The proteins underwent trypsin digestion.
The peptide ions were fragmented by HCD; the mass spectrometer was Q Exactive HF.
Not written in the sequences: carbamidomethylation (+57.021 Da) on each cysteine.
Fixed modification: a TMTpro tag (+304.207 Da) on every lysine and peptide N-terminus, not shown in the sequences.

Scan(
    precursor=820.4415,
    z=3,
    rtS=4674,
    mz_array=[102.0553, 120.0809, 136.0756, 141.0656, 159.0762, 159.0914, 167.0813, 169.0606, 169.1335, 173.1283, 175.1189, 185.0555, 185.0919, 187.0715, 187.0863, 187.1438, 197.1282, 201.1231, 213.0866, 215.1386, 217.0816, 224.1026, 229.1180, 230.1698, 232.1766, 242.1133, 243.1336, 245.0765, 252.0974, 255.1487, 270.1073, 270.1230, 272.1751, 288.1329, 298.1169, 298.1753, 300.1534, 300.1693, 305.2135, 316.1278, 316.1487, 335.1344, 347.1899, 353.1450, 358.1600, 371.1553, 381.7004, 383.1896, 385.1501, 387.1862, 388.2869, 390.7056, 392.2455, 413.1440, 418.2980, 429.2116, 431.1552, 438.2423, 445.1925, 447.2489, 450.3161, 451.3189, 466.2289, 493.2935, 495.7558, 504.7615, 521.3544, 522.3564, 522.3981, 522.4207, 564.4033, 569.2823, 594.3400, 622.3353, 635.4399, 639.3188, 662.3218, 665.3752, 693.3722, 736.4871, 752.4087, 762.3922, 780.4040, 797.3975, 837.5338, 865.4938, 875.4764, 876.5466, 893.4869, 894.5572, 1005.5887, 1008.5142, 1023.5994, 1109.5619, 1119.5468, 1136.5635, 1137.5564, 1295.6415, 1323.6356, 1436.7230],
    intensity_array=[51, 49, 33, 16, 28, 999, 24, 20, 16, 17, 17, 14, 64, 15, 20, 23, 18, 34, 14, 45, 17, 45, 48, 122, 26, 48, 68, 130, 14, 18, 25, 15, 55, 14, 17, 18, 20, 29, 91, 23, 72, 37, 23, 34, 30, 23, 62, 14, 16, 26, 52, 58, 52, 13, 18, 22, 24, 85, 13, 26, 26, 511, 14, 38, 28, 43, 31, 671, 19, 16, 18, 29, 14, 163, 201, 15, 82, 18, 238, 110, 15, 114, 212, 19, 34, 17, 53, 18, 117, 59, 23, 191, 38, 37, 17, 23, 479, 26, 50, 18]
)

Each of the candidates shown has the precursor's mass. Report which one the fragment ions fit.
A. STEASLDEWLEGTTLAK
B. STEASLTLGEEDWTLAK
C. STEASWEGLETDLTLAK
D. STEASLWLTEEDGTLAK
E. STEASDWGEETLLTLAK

Answer: A

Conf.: confident, 99%
What each peak is: 451.32 = y1, 522.36 = y2, 635.44 = y3, 736.49 = y4, 837.53 = y5, 894.56 = y6, 1023.60 = y7, 392.25 = b1, 493.29 = b2, 622.34 = b3, 693.37 = b4, 780.40 = b5, 893.49 = b6, 1008.51 = b7, 1137.56 = b8, 1323.64 = b9, 1436.72 = b10, 876.55 = y6-H2O, 1005.59 = y7-H2O, 762.39 = b5-H2O, 875.48 = b6-H2O, 1119.55 = b8-H2O, 594.34 = a3, 665.38 = a4, 752.41 = a5, 865.49 = a6, 1109.56 = a8, 1295.64 = a9, 141.07 = int(AS-H2O), 159.08 = int(AS), 169.06 = int(EG-H2O), 173.13 = int(SL-CO), 187.07 = int(EG), 187.14 = int(TL-CO), 197.13 = int(TL-H2O), 201.12 = int(SL), 215.14 = int(TL), 217.08 = int(DE-CO), 229.12 = int(LD), 243.13 = int(LE), 245.08 = int(DE), 272.18 = int(WL-CO), 288.13 = int(EW-CO), 298.12 = int(EW-H2O), 300.15 = int(LEG), 300.17 = int(WL), 316.13 = int(EW), 316.15 = int(SLD), 358.16 = int(LDE), 387.19 = int(ASLD), 413.14 = int(DEW-H2O), 429.21 = int(EWL), 431.16 = int(DEW), 445.19 = int(SLDE), 102.06 = immonium E, 159.09 = immonium W, 305.21 = tag ion